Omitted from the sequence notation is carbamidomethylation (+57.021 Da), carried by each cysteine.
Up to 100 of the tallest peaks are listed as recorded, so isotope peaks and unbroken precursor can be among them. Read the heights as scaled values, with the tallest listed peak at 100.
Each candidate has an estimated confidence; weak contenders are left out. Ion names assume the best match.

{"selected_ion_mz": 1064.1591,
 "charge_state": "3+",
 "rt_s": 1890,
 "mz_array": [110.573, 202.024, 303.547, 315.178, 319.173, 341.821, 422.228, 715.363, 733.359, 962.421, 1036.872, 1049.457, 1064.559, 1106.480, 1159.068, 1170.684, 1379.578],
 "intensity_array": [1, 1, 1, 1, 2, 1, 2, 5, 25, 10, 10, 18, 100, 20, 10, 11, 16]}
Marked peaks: 319.17 y3 | 733.36 y9 | 962.42 y12 | 1049.46 y13 | 1106.48 y14 | 1379.58 y17 | 715.36 b7
Putative peptide: TKDDLAAAAAAAAGGGGSAAAAASDAGSGGN[Deamidated]GGAAASGSR
Chance of being right: 55%
Precursor neutral mass: 3189.455 Da

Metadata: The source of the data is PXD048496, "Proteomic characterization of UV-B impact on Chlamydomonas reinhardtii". The specimen is from Chlamydomonas reinhardtii. Recorded for this sample: material: cells, membrane-enriched pellet; treatment: UV-B; time: 16 h; medium: High Salt Medium. The protease here was trypsin. Recorded on Q Exactive HF.